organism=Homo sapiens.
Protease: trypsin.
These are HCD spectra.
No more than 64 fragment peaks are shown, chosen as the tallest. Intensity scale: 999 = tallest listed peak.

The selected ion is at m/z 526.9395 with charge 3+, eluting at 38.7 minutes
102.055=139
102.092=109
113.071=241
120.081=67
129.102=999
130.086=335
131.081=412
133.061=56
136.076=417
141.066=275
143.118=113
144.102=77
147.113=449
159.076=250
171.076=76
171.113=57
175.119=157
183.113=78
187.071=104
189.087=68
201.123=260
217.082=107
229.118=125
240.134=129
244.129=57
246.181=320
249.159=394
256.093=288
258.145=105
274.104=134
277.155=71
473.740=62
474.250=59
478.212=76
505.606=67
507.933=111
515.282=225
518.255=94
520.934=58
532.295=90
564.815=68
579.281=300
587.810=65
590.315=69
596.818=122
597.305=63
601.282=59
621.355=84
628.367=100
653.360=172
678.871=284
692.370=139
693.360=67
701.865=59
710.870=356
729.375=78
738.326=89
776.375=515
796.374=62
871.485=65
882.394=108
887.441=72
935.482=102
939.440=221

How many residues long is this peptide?
Peptide length = 14 residues.

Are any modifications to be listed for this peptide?
Modified: yes (oxidation on M11).

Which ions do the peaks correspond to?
{"y1+ +K": 147.113, "y2+ +V": 246.181, "y5+ +GM(ox)E": 579.281, "y6+ +I": 692.370, "y8+ +DK": 935.482, "y9++ +K": 532.295, "y10++ +E": 596.818, "y11++ +L": 653.360, "y12++ +D": 710.870, "y12+++": 474.250, "y13+++ +T": 507.933, "b2+ +GT": 159.076, "b3+ +D": 274.104, "b8+": 887.441, "y1-H2O+": 129.102, "y1-NH3+": 130.086, "y5-CH4SO+": 515.282, "y6-CH4SO+": 628.367, "y8-CH4SO+": 871.485, "y10-CH4SO++": 564.815, "y10-H2O++": 587.810, "y11-CH4SO++": 621.355, "y12-CH4SO++": 678.871, "y12-H2O++": 701.865, "b2-H2O+": 141.066, "b3-H2O+": 256.093, "a2+": 131.081, "parent-CH4SO+++": 505.606, "parent-H2O+++": 520.934, "imm. E": 102.055}

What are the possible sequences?
1. GTDLEKDKIGM(ox)EVK (very strong, 99%)